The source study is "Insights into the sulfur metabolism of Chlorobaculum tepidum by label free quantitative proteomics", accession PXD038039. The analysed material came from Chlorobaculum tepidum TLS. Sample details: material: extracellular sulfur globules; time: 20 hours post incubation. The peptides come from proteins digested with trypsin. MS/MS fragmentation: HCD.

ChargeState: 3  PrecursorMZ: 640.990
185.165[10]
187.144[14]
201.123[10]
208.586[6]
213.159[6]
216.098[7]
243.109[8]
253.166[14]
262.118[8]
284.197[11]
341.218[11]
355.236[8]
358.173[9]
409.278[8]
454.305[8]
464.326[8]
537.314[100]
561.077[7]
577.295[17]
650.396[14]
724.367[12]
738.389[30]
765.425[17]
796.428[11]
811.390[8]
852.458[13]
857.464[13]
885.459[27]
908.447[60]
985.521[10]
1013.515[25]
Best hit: IRPQEGGFQPSFTVSDR (fairly confident)
Modifications: none; Chemical formula: C84H129N25O27; Calculated monoisotopic mass: 1919.9490 Da; Cleavages seen: 6 of 16; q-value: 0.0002; Order taken from the database: I1-G7, T13-R17
Peak identities: 253.166 b2-NH3; 262.118 internal GGF; 577.295 y5; 724.367 y6; 738.389 b7; 811.390 y7; 857.464 a8; 885.459 b8; 908.447 y8; 985.521 a9; 1013.515 b9